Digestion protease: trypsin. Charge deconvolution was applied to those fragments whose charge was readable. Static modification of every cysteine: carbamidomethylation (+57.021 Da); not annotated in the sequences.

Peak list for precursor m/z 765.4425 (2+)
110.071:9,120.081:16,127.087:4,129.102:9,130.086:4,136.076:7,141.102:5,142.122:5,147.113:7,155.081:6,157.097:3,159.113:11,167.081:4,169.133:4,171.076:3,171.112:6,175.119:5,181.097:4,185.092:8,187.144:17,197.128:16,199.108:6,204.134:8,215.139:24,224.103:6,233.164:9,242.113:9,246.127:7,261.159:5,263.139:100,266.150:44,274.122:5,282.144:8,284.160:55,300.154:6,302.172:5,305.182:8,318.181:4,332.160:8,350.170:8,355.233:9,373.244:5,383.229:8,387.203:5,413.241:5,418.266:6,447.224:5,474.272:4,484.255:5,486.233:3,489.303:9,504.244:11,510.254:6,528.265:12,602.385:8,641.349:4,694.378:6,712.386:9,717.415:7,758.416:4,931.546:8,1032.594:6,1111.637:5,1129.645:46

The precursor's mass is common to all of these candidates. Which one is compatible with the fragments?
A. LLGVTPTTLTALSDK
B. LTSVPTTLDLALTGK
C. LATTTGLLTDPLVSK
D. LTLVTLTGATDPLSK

Which one? B, LTSVPTTLDLALTGK. Matched fragment ions of the b and y series: 1 for A, 12 for B, 1 for C and 2 for D.

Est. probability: 0.99
Interpreted peaks: 129.102: y1-18, 130.086: y1-17, 147.113: y1, 187.144: a2, 197.128: b2-18, 204.134: y2, 215.139: b2, 282.144: PTT-18 internal, 284.160: b3-18, 300.154: PTT internal, 302.172: b3, 305.182: y3, 383.229: b4-18, 413.241: PTTL internal, 418.266: y4, 489.303: y5, 528.265: PTTLD internal, 602.385: y6, 641.349: PTTLDL internal, 717.415: y7, 931.546: y9, 1032.594: y10, 1111.637: y11-18, 1129.645: y11